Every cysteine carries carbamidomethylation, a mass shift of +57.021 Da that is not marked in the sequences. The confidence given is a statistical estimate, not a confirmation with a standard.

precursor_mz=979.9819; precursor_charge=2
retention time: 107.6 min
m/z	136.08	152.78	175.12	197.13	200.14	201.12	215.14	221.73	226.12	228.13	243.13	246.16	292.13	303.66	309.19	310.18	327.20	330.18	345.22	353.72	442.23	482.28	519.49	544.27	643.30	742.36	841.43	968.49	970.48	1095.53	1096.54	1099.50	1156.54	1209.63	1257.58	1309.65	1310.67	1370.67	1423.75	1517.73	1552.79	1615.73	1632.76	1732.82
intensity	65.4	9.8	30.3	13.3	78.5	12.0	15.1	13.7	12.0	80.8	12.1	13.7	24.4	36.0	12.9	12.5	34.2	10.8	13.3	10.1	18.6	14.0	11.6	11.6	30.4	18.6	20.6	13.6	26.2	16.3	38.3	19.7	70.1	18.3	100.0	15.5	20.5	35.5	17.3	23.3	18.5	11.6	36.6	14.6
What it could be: not identified

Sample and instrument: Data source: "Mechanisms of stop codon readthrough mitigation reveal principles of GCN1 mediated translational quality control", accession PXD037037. The study covers Caenorhabditis elegans and Homo sapiens. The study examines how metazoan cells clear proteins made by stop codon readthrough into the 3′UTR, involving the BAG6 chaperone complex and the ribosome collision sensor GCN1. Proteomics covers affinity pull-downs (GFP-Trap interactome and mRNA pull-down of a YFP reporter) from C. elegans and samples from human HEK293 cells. The peptides come from proteins digested with trypsin. Acquisition details: instrument Q Exactive HF, fragmentation HCD.